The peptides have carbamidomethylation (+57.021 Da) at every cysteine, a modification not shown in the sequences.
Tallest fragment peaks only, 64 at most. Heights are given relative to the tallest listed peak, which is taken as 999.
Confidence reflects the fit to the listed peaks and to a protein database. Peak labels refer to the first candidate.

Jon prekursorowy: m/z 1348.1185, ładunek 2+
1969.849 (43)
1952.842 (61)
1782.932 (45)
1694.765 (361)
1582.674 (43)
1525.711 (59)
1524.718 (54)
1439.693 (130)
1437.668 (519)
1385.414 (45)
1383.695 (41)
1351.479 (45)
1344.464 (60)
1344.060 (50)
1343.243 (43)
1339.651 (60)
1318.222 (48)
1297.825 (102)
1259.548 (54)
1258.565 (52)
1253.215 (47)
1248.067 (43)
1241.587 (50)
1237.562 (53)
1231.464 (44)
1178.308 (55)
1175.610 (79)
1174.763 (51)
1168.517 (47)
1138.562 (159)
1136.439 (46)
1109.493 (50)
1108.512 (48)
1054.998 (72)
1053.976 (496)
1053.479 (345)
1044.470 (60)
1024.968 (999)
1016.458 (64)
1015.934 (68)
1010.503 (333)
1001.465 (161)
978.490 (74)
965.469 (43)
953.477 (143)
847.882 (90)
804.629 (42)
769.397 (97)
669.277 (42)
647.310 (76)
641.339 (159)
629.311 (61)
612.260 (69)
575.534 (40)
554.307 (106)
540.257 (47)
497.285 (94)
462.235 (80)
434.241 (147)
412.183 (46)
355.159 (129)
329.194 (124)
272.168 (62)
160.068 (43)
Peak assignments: 272.168 = y2 +PR, 329.194 = y3 +G, 497.285 = y5 +PA, 554.307 = y6 +G, 641.339 = y7 +S, 769.397 = y9 +GA, 953.477 = y11 +PS, 1010.503 = y12 +G, 1138.562 = y13 +Q, 1437.668 = y16 +P(ox)GE, 1524.718 = y17 +S, 1694.765 = y19 +P(ox)G, 847.882 = y19(2+), 1024.968 = y23(2+), 1053.479 = y24(2+) +G, 462.235 = b5, 647.310 = b7 +QG, 1001.465 = b11, 1258.565 = b14 +P(ox)GS, 1016.458 = y23-NH3(2+), 1044.470 = y24-H2O(2+), 1108.512 = y25-H2O(2+), 1237.562 = y28-NH3(2+), 629.311 = b7-H2O, 434.241 = a5, 355.159 = int. PP(ox)GS, 412.183 = int. EQGP, 1053.976 = y24(2+)+i, 1525.711 = y17+i
Peptide candidates:
#1 GFSGLQGPP(ox)GSP(ox)GSP(ox)GEQGPSGASGPAGPR: fair
#2 GFSGLQGP(ox)PGSP(ox)GSP(ox)GEQGPSGASGPAGPR: speculative
The fragments leave the site open.
Measured neutral mass: 2694.222 Da

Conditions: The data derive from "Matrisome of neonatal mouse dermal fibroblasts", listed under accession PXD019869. The sample comes from Mus musculus. Fibroblast-derived ECM decellularized (Triton X-100, ammonium hydroxide), solubilized in 8 M urea/DTT, deglycosylated, Lys-C/trypsin digested; nanoLC C18 120-min gradient, Orbitrap Velos Pro, data-dependent top-10 HCD. Conditions of this sample: material: extracellular matrix deposited by neonatal dermal fibroblasts; genotype: wild type; extract: decellularized matrix, urea solubilized, deglycosylated, Lys-C/trypsin digest. Digest: trypsin. The instrument was LTQ Orbitrap Velos.